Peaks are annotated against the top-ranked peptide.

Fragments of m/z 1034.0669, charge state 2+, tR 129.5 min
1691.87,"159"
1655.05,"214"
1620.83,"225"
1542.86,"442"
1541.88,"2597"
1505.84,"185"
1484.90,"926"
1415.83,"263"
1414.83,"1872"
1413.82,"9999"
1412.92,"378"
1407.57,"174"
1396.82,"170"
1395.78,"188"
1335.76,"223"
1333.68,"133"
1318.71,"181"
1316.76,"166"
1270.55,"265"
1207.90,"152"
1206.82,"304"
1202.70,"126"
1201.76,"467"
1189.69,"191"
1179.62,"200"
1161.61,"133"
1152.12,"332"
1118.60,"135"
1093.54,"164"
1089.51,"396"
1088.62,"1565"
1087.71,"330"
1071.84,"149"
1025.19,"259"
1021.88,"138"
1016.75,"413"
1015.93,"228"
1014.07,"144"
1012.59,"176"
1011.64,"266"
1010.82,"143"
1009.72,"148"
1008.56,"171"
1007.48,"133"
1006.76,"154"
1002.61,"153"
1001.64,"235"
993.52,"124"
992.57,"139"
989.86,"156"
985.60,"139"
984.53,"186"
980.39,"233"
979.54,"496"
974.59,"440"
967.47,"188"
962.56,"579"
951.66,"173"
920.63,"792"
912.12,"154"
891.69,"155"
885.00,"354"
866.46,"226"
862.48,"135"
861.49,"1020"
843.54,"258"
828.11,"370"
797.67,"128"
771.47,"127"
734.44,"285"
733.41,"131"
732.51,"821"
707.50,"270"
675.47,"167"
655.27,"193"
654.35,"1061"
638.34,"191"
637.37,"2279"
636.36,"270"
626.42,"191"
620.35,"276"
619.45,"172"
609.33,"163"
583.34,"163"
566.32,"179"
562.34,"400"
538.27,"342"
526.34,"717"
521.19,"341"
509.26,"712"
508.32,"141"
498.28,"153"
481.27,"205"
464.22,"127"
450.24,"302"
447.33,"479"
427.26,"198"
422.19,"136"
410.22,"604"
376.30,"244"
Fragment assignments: y1+ (376.30); y2+ (447.33); y3+ (562.34); y5+ (732.51); y6+ (861.49); y7+ (974.59); y8+ (1088.62); y9+ (1201.76); y11+ (1413.82); y11++ (707.50); y12+ (1484.90); y13+ (1541.88); y14+ (1655.05); y14++ (828.11); y15++ (885.00); y16++ (920.63); b5+ (526.34); b7+ (654.35); b9+ (866.46); b10+ (979.54); b12+ (1206.82); b13+ (1335.76); b16+ (1620.83); y6-H2O+ (843.54); b5-NH3+ (509.26); b7-H2O+ (636.36); b7-NH3+ (637.37); b8-NH3+ (734.44); b10-NH3+ (962.56); precursor-H2O++ (1025.19); b7-NH3+ iso1 (638.34); b7+ iso1 (655.27); y6+ iso1 (862.48); b10+ iso1 (980.39); y8+ iso1 (1089.51); y9+ iso1 (1202.70); b12+ iso1 (1207.90); y11+ iso1 (1414.83); y13+ iso1 (1542.86)
Hits:
#1 VQANLGAPDINIEGLDAK(tmt) (high, 99%)
PTMs: a TMT 6/10/11-plex tag on K18 | Formula: C87[13C]4H152N23[15N]O30 | Monoisotopic mass: 2066.1211 Da | Backbone bonds with an ion: 14 of 17 | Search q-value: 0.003

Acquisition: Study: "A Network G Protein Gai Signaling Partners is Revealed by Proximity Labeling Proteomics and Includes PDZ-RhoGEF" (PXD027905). Sampled organism(s): Homo sapiens. Protease for the digest: trypsin. MS/MS on Orbitrap Fusion, fragmentation by CID. Fragment tolerance: 0.5 m/z.